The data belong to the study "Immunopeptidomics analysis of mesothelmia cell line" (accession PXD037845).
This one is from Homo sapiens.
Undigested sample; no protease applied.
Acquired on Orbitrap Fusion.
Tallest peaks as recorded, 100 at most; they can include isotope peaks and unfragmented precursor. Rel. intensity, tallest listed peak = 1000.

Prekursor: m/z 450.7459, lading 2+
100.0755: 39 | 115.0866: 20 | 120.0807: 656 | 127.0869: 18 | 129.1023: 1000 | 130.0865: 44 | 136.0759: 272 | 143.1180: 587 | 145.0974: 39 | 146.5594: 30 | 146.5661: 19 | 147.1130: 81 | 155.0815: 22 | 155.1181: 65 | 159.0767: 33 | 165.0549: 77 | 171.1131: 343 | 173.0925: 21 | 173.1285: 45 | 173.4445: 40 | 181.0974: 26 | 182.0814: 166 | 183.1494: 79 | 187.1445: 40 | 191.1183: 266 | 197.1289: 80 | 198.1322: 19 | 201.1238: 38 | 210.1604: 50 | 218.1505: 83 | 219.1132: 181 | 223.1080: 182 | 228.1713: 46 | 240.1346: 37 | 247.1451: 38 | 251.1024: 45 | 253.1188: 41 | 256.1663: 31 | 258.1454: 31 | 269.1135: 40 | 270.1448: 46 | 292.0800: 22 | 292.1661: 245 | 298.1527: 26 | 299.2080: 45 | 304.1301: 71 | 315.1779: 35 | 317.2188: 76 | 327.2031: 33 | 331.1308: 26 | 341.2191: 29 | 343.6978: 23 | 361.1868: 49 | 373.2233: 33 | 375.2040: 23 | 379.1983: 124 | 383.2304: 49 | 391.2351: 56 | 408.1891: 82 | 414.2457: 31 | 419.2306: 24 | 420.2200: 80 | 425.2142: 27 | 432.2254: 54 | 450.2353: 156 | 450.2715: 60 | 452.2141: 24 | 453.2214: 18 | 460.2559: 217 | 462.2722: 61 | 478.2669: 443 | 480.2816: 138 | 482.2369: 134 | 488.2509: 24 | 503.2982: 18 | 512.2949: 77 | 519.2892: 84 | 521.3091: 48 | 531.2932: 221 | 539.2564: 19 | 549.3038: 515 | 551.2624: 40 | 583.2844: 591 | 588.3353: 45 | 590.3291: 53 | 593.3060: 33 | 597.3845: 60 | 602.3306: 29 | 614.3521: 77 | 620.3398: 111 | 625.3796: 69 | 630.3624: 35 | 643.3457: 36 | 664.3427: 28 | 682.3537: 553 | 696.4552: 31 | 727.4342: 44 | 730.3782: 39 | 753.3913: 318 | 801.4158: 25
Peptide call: VASYKVAY [99%]
PTMs: none; Monoisotopic mass: 899.4753 Da; Cleavages seen: 7 of 7; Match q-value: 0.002; Protein: Lactadherin (MFGE8, Q08431); Precursor neutral mass: 899.477 Da; Order taken from the database: none
What each peak is: 143.1180 a2 | 549.3038 b5 | 478.2669 int SYKV | 171.1131 b2 | 136.0759 immonium Y | 531.2932 b5-H2O | 182.0814 y1 | 450.2353 int ASYK | 480.2816 y4 | 379.1983 int SYK | 462.2722 y4-H2O | 391.2351 int YKV | 361.1868 int SYK-H2O | 521.3091 a5 | 299.2080 int KVA | 253.1188 y2 | 730.3782 y6 | 240.1346 b3-H2O | 643.3457 y5 | 630.3624 b6-H2O | 258.1454 b3 | 801.4158 y7